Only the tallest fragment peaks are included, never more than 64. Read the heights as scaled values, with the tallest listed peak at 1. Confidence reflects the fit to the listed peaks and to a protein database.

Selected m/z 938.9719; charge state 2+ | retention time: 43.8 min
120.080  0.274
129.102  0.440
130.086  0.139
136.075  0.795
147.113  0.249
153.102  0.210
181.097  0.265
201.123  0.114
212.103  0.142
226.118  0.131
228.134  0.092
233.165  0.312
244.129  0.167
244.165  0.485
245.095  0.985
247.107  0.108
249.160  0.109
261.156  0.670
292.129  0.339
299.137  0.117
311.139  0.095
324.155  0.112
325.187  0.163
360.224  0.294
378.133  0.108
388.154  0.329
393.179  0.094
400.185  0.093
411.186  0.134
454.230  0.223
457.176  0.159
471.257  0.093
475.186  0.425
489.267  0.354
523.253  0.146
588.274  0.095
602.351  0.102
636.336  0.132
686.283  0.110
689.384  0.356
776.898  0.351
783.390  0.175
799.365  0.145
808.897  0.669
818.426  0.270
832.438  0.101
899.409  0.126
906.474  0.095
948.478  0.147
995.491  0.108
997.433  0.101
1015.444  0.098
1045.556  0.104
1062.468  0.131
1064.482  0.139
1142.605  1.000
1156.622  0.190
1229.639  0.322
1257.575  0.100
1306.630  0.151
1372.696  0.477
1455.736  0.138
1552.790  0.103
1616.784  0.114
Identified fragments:
- y1 +K, 147.113
- y3 +VN, 360.224
- y4 +E, 489.267
- y5 +I, 602.351
- y6 +S, 689.384
- y7 +E, 818.426
- y9 +NI, 1045.556
- y10 +P, 1142.605
- y11 +S, 1229.639
- y12 +E[Methyl], 1372.696
- y14++ +PM[Oxidation], 808.897
- b14, 1616.784
- y1-H2O, 129.102
- y1-NH3, 130.086
- y2-NH3, 244.129
- y4-H2O, 471.257
- y13-CH4SO, 1455.736
- y14-CH4SO, 1552.790
- y14-CH4SO++, 776.898
- b11-H2O, 1257.575
- a2, 233.165
- int(SI), 201.123
- int(PN), 212.103
- int(NI), 228.134
- int(PM[Oxidation]), 245.095
- int(SPN), 299.137
- int(PNI), 325.187
- int(M[Oxidation]E[Methyl]S), 378.133
- int(PM[Oxidation]E[Methyl]), 388.154
- int(PNIE), 454.230
- int(PM[Oxidation]E[Methyl]S), 475.186
- int(PM[Oxidation]E[Methyl]SPN), 686.283
- imm(F), 120.080
First choice: IFPM[Oxidation]E[Methyl]SPNIESIEVNK (strong, 85%)
Mods: oxidation on M4 and methylation on E5 | Molecular formula: C83H133N19O28S | Theoretical neutral mass: 1875.9288 Da | Precursor error: +0.2 ppm | Matched intensity: 61% | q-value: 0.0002 | From protein: Large ribosomal subunit protein bL19 (rplS, A0A0S3UJ76) | Organism: Prevotella intermedia | Measured neutral mass: 1875.929 Da

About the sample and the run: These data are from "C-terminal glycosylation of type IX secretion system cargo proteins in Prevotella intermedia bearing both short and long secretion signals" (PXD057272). The sample was taken from Prevotella intermedia ATCC 25611 = DSM 20706. The sample: strain: ATCC 25611; medium: brain-heart infusion and tryptic soy broth with hemin, vitamin K and cysteine; time: 24 h growth. The proteins underwent trypsin digestion. Run on Orbitrap Fusion Lumos.